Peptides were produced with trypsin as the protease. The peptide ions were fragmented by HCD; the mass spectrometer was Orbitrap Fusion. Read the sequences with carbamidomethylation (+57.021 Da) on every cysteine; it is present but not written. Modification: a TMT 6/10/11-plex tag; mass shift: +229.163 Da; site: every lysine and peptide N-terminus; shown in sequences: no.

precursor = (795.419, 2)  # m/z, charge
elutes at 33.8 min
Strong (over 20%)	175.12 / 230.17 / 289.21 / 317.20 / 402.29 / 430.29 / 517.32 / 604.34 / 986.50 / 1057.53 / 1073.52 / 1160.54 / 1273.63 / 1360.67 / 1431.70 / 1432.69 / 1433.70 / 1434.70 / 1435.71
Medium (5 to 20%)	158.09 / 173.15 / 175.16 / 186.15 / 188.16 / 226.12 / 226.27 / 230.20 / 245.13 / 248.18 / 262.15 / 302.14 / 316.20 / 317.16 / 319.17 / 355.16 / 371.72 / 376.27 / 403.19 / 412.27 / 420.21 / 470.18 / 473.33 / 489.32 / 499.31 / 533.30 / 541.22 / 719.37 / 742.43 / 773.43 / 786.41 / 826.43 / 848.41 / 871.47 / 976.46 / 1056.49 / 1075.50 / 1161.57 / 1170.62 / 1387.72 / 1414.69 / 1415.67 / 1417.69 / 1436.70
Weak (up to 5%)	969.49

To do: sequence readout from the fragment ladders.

In neutral form, the 2+ precursor at m/z 795.419 has a mass of 1588.823 Da.

For the y series, read from the C-terminus and start from water plus a proton (19.018):
y1 175.12: +156.10 = R
y2 262.15: +87.03 = S
y3 319.17: +57.02 = G
y4 420.21: +101.04 = T
y5 533.30: +113.09 = L/I
y6 604.34: +71.04 = A
y7 719.37: +115.03 = D
y8 848.41: +129.04 = E
y9 976.46: +128.05 = Q
y10 1073.52: +97.06 = P
y11 1160.54: +87.02 = S
y12 1273.63: +113.09 = L/I
Difference between MH+ and the last y ion: 316.20 = S with the terminal +229.16

b series, N-terminal end first, starting from the mass of a proton (1.007):
b1 317.20: +316.19 = S with the terminal +229.16
b2 430.29: +113.09 = L/I
b3 517.32: +87.03 = S
b5 742.43: +225.11 = a gap consistent with P + Q
b6 871.47: +129.04 = E
b7 986.50: +115.03 = D
b8 1057.53: +71.03 = A
b9 1170.62: +113.09 = L/I

The spectrum is assigned to SLSPQEDALTGSR, calculated mass 1588.826 Da. These steps cannot tell L from I.

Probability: 99%
Marked peaks:
mz,ion
158.09,y1-NH3
175.12,y1
226.12,int PQ
230.17,tag ion
245.13,y2-NH3
262.15,y2
289.21,a1
302.14,y3-NH3
317.20,b1
319.17,y3
355.16,int PQE
402.29,a2
403.19,y4-NH3
412.27,b2-H2O
420.21,y4
430.29,b2
470.18,int PQED
489.32,a3
499.31,b3-H2O
517.32,b3
533.30,y5
541.22,int PQEDA
604.34,y6
719.37,y7
742.43,b5
786.41,precursor-H2O^2
848.41,y8
871.47,b6
976.46,y9
986.50,b7
1056.49,y10-NH3
1057.53,b8
1073.52,y10
1160.54,y11
1170.62,b9
1273.63,y12